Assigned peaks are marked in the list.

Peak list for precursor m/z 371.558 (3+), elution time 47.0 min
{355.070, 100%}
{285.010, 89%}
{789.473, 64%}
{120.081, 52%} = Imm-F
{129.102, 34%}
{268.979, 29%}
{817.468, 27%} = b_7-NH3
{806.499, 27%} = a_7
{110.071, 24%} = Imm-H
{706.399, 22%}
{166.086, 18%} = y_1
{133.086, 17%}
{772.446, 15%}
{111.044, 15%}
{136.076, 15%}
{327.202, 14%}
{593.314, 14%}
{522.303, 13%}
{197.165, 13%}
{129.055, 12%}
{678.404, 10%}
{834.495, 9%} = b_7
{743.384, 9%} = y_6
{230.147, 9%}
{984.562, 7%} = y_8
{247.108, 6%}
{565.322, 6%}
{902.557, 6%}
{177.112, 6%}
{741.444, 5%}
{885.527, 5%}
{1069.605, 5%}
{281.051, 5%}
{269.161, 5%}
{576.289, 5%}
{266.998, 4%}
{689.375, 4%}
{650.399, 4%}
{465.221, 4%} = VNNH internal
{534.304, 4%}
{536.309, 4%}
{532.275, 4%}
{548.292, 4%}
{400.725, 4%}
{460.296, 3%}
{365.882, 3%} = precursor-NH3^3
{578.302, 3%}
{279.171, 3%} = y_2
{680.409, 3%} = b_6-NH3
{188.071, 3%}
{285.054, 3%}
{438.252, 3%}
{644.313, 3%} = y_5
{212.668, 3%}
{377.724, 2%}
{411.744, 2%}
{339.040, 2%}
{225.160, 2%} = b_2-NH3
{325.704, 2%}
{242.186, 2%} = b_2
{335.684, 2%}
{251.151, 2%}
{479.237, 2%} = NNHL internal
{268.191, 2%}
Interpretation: KIKVNNHLF (99%)
Mods: none
Chemical formula: C52H85N15O12
Calculated monoisotopic mass: 1111.6502 Da
Intensity explained: 24%
Protein: Phosphatidylinositol 5-phosphate 4-kinase type-2 gamma (PIP4K2C, Q8TBX8)
Position in protein: 81-89
Taxon: Homo sapiens
Neutral mass: 1111.652 Da
Order taken from the database: N5-H7

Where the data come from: In terms of species, the sample is from Homo sapiens. The sample: material: primary tumor tissue (colon); clinical group: colorectal adenocarcinoma; extract: HLA class I peptides (W6/32 immunoprecipitation). Measurement was carried out with no protease digestion. The spectra were recorded on Orbitrap Ascend.